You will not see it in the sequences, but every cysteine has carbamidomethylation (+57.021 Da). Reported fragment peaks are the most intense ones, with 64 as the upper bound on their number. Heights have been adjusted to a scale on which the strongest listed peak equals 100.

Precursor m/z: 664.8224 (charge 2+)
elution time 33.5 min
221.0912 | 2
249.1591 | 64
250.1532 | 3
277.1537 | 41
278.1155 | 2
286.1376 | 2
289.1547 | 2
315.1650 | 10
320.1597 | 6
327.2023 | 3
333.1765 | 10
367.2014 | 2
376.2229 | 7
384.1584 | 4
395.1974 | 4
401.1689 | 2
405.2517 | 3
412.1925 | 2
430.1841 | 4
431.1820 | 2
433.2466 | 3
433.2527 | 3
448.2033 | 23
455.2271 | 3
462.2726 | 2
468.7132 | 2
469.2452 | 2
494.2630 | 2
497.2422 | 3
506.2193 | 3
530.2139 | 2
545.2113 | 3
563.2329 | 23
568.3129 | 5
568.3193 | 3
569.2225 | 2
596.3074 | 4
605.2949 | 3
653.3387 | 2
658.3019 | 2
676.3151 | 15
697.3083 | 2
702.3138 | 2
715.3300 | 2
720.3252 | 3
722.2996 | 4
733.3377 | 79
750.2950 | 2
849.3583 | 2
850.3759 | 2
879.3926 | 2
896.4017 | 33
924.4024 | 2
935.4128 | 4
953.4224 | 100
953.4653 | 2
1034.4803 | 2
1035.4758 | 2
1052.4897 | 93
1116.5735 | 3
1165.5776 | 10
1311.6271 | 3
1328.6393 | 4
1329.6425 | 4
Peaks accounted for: 333.1765 y3 | 448.2033 y4 | 563.2329 y5 | 676.3151 y6 | 733.3377 y7 | 896.4017 y8 | 953.4224 y9 | 1052.4897 y10 | 1165.5776 y11 | 277.1537 b2 | 376.2229 b3 | 433.2466 b4 | 596.3074 b5 | 653.3387 b6 | 315.1650 y3-H2O | 431.1820 y4-NH3 | 658.3019 y6-H2O | 715.3300 y7-H2O | 935.4128 y9-H2O | 1034.4803 y10-H2O | 1035.4758 y10-NH3 | 249.1591 a2 | 405.2517 a4 | 568.3129 a5 | 1328.6393 p | 221.0912 int GY | 278.1155 int GYG | 286.1376 int GLD | 320.1597 int VGY | 401.1689 int GLDD | 1329.6425 p M+1
Likeliest peptide: YLVGYGLDDEGK
ID confidence: 99%
Also possible: n/a
Mods: none
Error: +0.5 ppm
Backbone bonds with an ion: 9 of 11
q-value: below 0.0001
Protein match: Hypoxanthine-guanine phosphoribosyltransferase (CCNA_02297, A0A0H3CA25)
Residues: 171-182
Organism: Caulobacter vibrioides
Precursor neutral mass: 1327.630 Da
Order not shown by the fragments: E10-K12

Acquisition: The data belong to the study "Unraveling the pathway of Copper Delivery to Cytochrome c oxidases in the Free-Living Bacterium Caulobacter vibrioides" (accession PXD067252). Sample origin: Caulobacter vibrioides NA1000. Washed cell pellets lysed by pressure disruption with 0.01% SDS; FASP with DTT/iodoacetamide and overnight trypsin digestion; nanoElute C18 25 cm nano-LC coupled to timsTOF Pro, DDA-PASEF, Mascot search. Sample details: strain: NA1000; material: whole cells. The digest was prepared with trypsin. MS used: timsTOF Pro.